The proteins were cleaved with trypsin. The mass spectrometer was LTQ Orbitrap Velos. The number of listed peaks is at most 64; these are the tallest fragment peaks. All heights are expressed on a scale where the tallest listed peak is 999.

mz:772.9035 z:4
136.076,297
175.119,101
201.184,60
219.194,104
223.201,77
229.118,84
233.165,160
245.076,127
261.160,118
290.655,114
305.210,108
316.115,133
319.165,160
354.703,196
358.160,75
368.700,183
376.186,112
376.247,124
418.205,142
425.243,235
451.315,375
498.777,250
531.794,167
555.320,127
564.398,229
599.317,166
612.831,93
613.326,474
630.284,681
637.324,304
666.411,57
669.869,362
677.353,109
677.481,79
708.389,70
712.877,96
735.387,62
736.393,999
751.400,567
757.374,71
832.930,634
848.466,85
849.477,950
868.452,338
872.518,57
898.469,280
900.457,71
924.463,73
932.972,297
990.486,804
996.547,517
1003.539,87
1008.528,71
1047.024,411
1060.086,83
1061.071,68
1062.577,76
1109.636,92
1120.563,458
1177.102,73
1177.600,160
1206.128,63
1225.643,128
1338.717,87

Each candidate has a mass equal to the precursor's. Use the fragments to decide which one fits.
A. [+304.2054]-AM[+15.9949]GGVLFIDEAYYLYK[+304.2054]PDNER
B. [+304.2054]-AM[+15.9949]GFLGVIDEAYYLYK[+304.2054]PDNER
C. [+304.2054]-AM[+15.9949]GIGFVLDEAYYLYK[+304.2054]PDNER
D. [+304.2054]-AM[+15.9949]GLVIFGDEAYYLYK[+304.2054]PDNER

Option A. Compare the matched b and y ions: 23 for A, 18 for B, 18 for C and 16 for D.

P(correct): 99%
Peak labels: 736.393 -> b5 | 849.477 -> b6 | 990.486 -> y13²⁺ | 630.284 -> y5 | 832.930 -> y10²⁺ | 751.400 -> y9²⁺ | 996.547 -> b7 | 613.326 -> y7²⁺ | 1120.563 -> y15²⁺ | 1047.024 -> y14²⁺ | 669.869 -> y8²⁺ | 868.452 -> y11²⁺ | 637.324 -> b4 | 136.076 -> Y immonium | 932.972 -> y12²⁺ | 531.794 -> y6²⁺ | 1177.600 -> y16²⁺ isotope | 233.165 -> int(LF-CO) | 418.205 -> y3 | 316.115 -> int(DEA) | 1225.643 -> y7 | 245.076 -> int(DE) | 376.247 -> b1 | 261.160 -> int(LF) | 376.186 -> int(FID) | 305.210 -> cleaved tag | 175.119 -> y1 | 1109.636 -> b8 | 1338.717 -> y8 | 229.118 -> int(ID) | 1062.577 -> y6 | 358.160 -> int(IDE) | 1177.102 -> y16²⁺ | 924.463 -> y12-NH3²⁺ | 872.518 -> int(YLYK[+304.2054])